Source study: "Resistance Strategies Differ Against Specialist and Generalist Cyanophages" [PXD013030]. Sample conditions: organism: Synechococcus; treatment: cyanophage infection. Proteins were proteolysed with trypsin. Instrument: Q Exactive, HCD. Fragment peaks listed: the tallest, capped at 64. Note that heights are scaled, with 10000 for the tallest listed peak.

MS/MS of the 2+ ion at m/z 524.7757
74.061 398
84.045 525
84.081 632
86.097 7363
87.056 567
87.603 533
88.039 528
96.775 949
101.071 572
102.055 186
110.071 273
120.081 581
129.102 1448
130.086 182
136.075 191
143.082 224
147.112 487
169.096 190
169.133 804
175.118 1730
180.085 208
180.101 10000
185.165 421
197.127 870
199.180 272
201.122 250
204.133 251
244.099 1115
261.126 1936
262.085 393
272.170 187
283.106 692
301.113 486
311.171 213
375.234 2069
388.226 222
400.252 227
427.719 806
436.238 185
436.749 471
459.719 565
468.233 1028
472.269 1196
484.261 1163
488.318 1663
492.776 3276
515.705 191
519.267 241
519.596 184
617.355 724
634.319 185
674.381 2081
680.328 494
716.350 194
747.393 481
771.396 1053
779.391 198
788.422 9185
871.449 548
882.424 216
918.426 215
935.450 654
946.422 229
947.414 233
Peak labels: y1 +R (175.118), y3 +TV (375.234), y4 +I (488.318), y5 +E (617.355), y6 +G (674.381), y7 +N (788.422), y8 +M[Oxidation] (935.450), y8 2+ (468.233), b2 +LM[Oxidation] (261.126), y7-NH3 (771.396), y8-NH3 (918.426), y8-NH3 2+ (459.719), b2-CH4SO (197.127), b3-CH4SO (311.171), prec-CH4SO 2+ (492.776), internal-TV (201.122), internal-M[Oxidation]N (262.085), internal-NGE (301.113), imm(T) (74.061), imm(E-H2O) (84.045), imm(L/I) (86.097), imm(N) (87.056), imm(E) (102.055)
ID: LM[Oxidation]NGEITVR
Chance of being right: 99%
Modified residues: oxidation on M2
Monoisotopic mass: 1047.5383 Da
Cleavages seen: 7 of 8
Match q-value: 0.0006
Precursor neutral mass: 1047.537 Da
Residues whose order the peaks leave open: T7-V8